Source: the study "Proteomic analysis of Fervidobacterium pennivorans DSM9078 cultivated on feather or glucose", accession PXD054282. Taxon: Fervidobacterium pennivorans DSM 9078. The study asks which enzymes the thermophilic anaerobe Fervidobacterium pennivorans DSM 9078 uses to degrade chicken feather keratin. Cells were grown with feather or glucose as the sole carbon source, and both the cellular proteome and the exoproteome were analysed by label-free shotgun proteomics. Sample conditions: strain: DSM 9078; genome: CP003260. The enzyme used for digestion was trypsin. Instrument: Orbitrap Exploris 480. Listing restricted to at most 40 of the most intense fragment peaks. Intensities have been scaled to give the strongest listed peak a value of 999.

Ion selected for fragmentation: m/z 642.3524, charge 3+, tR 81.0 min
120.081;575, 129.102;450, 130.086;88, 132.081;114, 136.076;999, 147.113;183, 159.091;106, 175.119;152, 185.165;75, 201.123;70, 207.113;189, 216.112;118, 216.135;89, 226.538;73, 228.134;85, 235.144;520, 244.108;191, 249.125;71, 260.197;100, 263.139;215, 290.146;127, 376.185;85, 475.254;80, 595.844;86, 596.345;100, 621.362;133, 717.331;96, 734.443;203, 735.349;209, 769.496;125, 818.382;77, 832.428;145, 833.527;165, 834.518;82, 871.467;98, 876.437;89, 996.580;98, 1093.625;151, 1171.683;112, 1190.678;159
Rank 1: YVSKEQPPYVLFDVIK
ID confidence: confident, 99%
Chemical formula: C93H141N19O25
Calculated monoisotopic mass: 1924.0346 Da
Intensity explained: 67%
Bonds covered: 9 of 15
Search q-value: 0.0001
Source protein: Glycosidase (Ferpe_1425, H9UDA4)
Order not fixed by the main ion series: Y1-V2, S3-Q6, F12-V14
Interpreted peaks:
147.113 y1
260.197 y2
621.362 y5
734.443 y6
833.527 y7
996.580 y8
1093.625 y9
1190.678 y10
595.844 y10²⁺
263.139 b2
832.428 b7
129.102 y1-H2O
130.086 y1-NH3
235.144 a2
216.135 SK internal
376.185 LFD internal
475.254 VLFD internal
120.081 imm. F
136.076 imm. Y
596.345 y10²⁺ 13C